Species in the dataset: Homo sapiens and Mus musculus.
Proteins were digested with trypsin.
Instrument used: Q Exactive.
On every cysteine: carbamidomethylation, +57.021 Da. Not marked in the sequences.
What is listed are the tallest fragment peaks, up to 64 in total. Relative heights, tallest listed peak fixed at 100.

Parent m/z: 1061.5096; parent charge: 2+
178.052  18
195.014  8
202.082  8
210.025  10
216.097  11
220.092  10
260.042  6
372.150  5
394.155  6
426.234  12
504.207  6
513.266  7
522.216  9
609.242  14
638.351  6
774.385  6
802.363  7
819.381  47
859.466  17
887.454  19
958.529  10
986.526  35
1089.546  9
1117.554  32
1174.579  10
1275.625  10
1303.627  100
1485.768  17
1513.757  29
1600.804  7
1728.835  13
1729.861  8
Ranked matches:
1) TLNDRSSIVMGEPISQSSSN 99%
Mods: none
Theoretical neutral mass: 2121.0008 Da
Mass error: +1.8 ppm
Matched intensity: 83%
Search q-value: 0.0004
Source protein: Polyribonucleotide nucleotidyltransferase 1, mitochondrial (PNPT1, Q8TCS8)
Peptide ends: one end was not made by the enzyme
Order not fixed by the main ion series: T1-S7, P13-I14, S19-N20
Fragment assignments:
1303.627	b12
819.381	y8
986.526	b9
1117.554	b10
1513.757	b14
887.454	b8
1485.768	a14
609.242	y6
1728.835	b16
426.234	internal-PISQ
216.097	internal-SQ
1275.625	a12
958.529	a9
220.092	y2
1174.579	b11
522.216	y5
202.082	y2-18
513.266	internal-PISQS
1600.804	b15
802.363	y8-17
774.385	b7
394.155	y4
504.207	y5-18